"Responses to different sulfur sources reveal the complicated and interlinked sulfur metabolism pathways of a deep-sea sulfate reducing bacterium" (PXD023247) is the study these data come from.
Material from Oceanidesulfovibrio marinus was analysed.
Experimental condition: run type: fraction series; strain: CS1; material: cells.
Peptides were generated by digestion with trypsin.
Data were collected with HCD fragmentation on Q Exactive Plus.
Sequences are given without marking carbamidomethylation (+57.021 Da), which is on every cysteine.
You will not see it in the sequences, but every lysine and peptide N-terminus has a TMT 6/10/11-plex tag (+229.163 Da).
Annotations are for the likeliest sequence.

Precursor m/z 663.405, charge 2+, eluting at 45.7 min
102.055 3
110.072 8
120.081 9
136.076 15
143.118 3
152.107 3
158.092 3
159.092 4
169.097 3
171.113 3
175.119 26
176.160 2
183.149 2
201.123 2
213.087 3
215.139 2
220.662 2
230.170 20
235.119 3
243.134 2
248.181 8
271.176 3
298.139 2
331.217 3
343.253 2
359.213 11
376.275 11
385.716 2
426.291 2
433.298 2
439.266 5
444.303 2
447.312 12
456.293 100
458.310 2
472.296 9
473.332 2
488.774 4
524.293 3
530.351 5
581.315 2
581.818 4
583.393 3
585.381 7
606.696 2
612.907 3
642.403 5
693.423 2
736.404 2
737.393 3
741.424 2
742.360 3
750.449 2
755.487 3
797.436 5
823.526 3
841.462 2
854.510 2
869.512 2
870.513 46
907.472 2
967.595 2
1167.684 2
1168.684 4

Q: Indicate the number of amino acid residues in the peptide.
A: Length: 10 residues.

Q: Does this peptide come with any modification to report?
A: The answer is no.

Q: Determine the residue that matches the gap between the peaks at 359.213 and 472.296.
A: It works out to 113.083, which fits leucine or isoleucine (L/I) (residue mass 113.084).

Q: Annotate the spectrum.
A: 175.119: y1+, 456.293: y4+, 741.424: y7+, 854.510: y8+, 967.595: y9+, 359.213: b1+, 472.296: b2+, 585.381: b3+, 642.403: b4+, 755.487: b5+, 870.513: b6+, 158.092: y1-NH3+, 271.176: y2-NH3+, 439.266: y4-NH3+, 331.217: a1+, 444.303: a2+, 143.118: int. LG-CO, 169.097: int. PA, 171.113: int. LG, 213.087: int. DP, 102.055: immonium E, 230.170: whole tag

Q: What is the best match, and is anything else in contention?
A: ELLGIDPALR, high

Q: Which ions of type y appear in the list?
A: y1, y4, y7, y8 and y9.

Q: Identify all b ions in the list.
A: b1, b2, b3, b4, b5 and b6.

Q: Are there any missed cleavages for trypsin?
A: It has none.

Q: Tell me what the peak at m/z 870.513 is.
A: m/z 870.513 is b6+: the first 6 residues (ELLGID), charge 1+.